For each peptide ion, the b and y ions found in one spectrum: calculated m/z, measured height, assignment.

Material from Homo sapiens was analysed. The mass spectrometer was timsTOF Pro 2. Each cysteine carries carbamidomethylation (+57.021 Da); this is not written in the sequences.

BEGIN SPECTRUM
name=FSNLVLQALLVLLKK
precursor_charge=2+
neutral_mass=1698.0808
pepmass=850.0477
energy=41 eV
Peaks
235.108:100.0 "b2"
349.151:51.0 "b3"
388.292:26.5 "y3"
462.235:49.0 "b4"
501.376:51.0 "y4"
561.303:94.9 "b5"
600.444:61.2 "y5"
674.387:85.7 "b6"
713.528:52.1 "y6"
826.612:20.4 "y7"
873.483:58.2 "b8"
897.650:57.1 "y8"
1025.708:81.6 "y9"
1138.792:22.4 "y10"
1237.861:36.7 "y11"
END SPECTRUM

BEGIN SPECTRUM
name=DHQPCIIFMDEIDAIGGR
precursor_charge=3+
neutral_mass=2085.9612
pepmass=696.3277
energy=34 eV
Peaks
253.093:39.1 "b2"
376.163:100.0 "b6^2"
381.152:58.7 "b3"
402.246:40.6 "y4"
415.722:58.7 "y8^2"
473.283:63.0 "y5"
506.239:69.6 "b8^2"
588.310:58.0 "y6"
612.290:45.7 "y11^2"
638.235:8.0 "b5"
701.394:33.3 "y7"
751.319:49.3 "b6"
830.437:27.5 "y8"
864.403:42.0 "b7"
945.464:58.7 "y9"
1011.472:49.3 "b8"
1076.504:57.2 "y10"
1223.573:7.2 "y11"
END SPECTRUM

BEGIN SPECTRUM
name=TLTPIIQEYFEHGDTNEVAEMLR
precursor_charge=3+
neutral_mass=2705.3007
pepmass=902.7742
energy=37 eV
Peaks
215.139:16.5 "b2"
316.187:91.4 "b3"
413.239:61.4 "b4"
548.286:15.0 "y4"
619.323:42.5 "y5"
639.408:77.1 "b6"
686.320:58.3 "y12^2"
718.392:48.8 "y6"
824.375:51.2 "y14^2"
873.423:15.7 "b15^2"
905.907:59.9 "y15^2"
970.428:38.6 "y16^2"
994.965:19.7 "b17^2"
1034.458:39.4 "y17^2"
1091.000:54.3 "y18^2"
1147.542:33.1 "y19^2"
1196.068:100.0 "y20^2"
1234.573:29.9 "y11"
1246.592:43.3 "y21^2"
1335.683:28.3 "b11"
1500.675:48.0 "y13"
END SPECTRUM

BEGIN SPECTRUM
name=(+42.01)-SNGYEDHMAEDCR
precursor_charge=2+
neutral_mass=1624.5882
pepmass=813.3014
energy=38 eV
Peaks
244.093:91.1 "b2"
301.114:80.0 "b3"
335.150:100.0 "y2"
450.177:50.4 "y3"
464.178:33.3 "b4"
579.219:43.7 "y4"
593.220:52.6 "b5"
650.256:61.5 "y5"
708.247:51.9 "b6"
781.297:14.1 "y6"
845.306:32.6 "b7"
918.356:62.9 "y7"
976.346:31.9 "b8"
1033.383:31.1 "y8"
1047.384:6.7 "b9"
1162.425:52.6 "y9"
1176.426:6.7 "b10"
1291.453:37.8 "b11"
1325.489:33.3 "y10"
END SPECTRUM